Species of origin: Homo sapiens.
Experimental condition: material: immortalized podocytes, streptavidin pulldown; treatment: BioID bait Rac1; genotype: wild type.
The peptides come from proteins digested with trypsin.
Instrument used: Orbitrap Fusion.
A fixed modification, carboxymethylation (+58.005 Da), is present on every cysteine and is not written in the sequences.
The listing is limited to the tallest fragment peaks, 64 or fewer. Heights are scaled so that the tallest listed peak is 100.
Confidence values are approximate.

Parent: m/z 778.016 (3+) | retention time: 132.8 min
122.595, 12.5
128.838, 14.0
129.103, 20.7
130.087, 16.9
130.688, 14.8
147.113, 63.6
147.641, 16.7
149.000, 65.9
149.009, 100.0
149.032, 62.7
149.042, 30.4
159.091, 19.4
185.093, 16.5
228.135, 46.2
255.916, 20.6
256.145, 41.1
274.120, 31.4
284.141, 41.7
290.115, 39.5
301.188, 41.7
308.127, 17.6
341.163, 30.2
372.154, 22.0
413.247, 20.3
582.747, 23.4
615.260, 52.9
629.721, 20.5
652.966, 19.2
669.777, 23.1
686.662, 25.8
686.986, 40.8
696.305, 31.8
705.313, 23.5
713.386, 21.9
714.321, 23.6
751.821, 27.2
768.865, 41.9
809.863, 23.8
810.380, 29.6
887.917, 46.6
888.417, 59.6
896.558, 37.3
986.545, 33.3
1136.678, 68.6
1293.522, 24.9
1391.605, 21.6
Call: (-17.03)-QYPWGVVQVENENHCDFVK (good, 90%)
Mods: cyclisation to pyroglutamate on the N-terminus
Molecular formula: C105H146N26O33S
Backbone bonds with an ion: 6 of 18
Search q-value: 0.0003
Order not shown by the fragments: Q1-P3, V7-Q8, V9-V18
Ion assignments: 129.103 = y1-H2O | 130.087 = y1-NH3 | 147.113 = y1 | 159.091 = immonium W | 341.163 = internal-PWG | 372.154 = b3 | 615.260 = b5 | 696.305 = y11(2+) | 714.321 = b6 | 751.821 = y12-NH3(2+) | 809.863 = y13(2+) | 887.917 = y15(2+) | 888.417 = y15(2+) iso1 | 1391.605 = y11